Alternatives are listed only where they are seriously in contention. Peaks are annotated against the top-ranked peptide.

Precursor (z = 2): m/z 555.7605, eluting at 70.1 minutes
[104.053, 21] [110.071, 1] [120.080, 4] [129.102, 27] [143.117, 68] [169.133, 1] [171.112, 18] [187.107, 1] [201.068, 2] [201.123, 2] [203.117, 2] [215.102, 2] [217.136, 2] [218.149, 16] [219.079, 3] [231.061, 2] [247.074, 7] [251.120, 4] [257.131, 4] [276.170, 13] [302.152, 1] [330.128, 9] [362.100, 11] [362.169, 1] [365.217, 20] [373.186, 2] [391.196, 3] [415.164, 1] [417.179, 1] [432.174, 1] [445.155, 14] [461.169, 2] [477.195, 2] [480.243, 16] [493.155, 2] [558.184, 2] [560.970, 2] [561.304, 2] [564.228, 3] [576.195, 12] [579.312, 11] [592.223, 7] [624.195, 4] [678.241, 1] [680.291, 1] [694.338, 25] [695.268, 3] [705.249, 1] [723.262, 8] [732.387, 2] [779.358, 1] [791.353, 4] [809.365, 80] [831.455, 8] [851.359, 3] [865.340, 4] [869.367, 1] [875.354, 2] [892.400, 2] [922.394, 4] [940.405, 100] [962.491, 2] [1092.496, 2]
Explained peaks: 218.149 = y2 +KA; 365.217 = y3 +F; 480.243 = y4 +D; 579.312 = y5 +V; 694.338 = y6 +D; 809.365 = y7 +D; 940.405 = y8 +M; 171.112 = b2 +GL; 302.152 = b3 +M; 417.179 = b4 +D; 201.123 = y2-NH3; 561.304 = y5-H2O; 791.353 = y7-H2O; 922.394 = y8-H2O; 875.354 = b8-H2O; 143.117 = a2; 187.107 = internal DV-CO; 215.102 = internal DV; 219.079 = internal MD-CO; 231.061 = internal DD; 247.074 = internal MD; 276.170 = internal FK; 330.128 = internal DDV; 362.100 = internal MDD; 362.169 = internal VDF; 391.196 = internal DFK; 445.155 = internal DDVD; 461.169 = internal MDDV; 477.195 = internal DVDF; 104.053 = immonium M; 120.080 = immonium F
Leading candidate: GLMDDVDFKA, 99%
Mods: none | Theoretical neutral mass: 1109.5063 Da | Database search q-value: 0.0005 | Precursor neutral mass: 1109.506 Da | Stretches of unproven order: G1-L2, K9-A10

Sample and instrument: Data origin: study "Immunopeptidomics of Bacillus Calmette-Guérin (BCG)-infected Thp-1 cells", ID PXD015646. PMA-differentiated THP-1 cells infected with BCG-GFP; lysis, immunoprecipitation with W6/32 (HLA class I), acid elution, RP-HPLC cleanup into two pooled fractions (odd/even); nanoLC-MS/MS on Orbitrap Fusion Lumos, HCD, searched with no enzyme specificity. Sample details: organism: Homo sapiens infected with Mycobacterium bovis BCG; strain: THP-1; material: macrophage-like cells (PMA-differentiated); treatment: infection with BCG-GFP; extract: HLA class I-bound peptides (W6/32 immunoprecipitation); fraction: pooled even HPLC fractions. The workflow contained no protease digestion step. Acquisition was done on Orbitrap Fusion Lumos.